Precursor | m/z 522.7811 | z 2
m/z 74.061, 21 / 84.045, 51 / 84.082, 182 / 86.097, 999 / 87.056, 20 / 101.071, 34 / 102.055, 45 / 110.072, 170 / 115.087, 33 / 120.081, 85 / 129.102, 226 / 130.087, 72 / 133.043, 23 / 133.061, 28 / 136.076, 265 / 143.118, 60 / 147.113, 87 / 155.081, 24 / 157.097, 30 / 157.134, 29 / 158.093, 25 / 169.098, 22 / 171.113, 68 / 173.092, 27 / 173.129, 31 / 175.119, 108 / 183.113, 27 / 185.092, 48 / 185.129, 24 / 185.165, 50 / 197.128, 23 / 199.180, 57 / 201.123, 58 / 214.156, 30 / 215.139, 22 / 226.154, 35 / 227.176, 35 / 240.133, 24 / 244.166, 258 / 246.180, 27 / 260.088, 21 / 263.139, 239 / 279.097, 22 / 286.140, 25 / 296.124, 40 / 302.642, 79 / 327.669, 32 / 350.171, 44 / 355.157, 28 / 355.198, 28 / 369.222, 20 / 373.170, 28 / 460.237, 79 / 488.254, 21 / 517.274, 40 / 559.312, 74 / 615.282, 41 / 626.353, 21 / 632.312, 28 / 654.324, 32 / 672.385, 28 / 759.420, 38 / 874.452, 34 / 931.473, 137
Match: IGDSLVSEPK
Probability: 99%
Alternative assignments: n/a
PTMs: none | Formula: C45H77N11O17 | Calculated mass: 1043.5499 Da | Precursor mass error: -2.1 ppm | Protein: Glucosidase II subunit alpha (EmuJ_000716600, A0A068Y8P5) | Measured neutral mass: 1043.548 Da | Order not fixed by the main ion series: S7-E8
Peak identities: imm(E-H2O) = 84.045; imm(K-NH3) = 84.082; imm(L/I) = 86.097; imm(E) = 102.055; y1-H2O = 129.102; y1-NH3 = 130.087; a2 = 143.118; y1 = 147.113; b2 = 171.113; int SL-CO = 173.129; int SL-H2O = 183.113; int SL = 201.123; y2-H2O = 226.154; y2 = 244.166; int GDS = 260.088; b3 = 286.140; y3-H2O = 355.198; b4 = 373.170; y4 = 460.237; y5 = 559.312; y7 = 759.420; y8 = 874.452; y9 = 931.473

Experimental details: Sample source (organism): Echinococcus multilocularis. Experimental condition: material: metacestode vesicle tissue; method: nanoLC C18, Q Exactive, data-dependent label-free. The protease here was trypsin. MS2 fragmentation method: HCD.